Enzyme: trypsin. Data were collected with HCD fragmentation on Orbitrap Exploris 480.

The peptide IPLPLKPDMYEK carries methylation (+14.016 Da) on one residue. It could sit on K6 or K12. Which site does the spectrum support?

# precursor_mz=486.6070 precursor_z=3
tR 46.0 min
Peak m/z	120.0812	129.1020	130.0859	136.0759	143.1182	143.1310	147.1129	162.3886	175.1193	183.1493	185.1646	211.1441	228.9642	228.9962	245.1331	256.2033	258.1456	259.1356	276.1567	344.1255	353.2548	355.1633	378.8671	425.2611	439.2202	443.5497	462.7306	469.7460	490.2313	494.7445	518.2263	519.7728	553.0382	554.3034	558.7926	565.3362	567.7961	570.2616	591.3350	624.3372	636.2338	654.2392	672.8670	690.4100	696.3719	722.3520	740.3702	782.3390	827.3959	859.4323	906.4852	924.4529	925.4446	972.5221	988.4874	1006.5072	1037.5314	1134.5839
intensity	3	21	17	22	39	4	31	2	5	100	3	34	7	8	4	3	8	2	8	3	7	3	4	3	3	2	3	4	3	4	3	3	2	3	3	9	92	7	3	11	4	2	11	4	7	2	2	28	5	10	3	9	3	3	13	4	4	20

K6 accounts for y1 at 147.1129, y2 at 276.1567 and y6 at 782.3390, which K12 cannot do. K6 bears the modification, and the peptide is IPLPLK(me)PDMYEK.

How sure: fairly high, 90%
What each peak is: 129.1020 = y1-H2O; 130.0859 = y1-NH3; 136.0759 = Imm-Y; 147.1129 = y1; 183.1493 = a2; 211.1441 = b2; 256.2033 = internal LK(me); 258.1456 = y2-H2O; 276.1567 = y2; 344.1255 = internal PDM; 353.2548 = internal PLK(me); 378.8671 = y9³⁺; 439.2202 = y3; 462.7306 = y7²⁺; 558.7926 = y9-H2O²⁺; 565.3362 = internal PLK(me)PD; 567.7961 = y9²⁺; 570.2616 = y4; 624.3372 = y10²⁺; 636.2338 = internal PDMYE; 672.8670 = y11²⁺; 696.3719 = internal PLK(me)PDM; 782.3390 = y6; 924.4529 = y7; 1037.5314 = y8; 1134.5839 = y9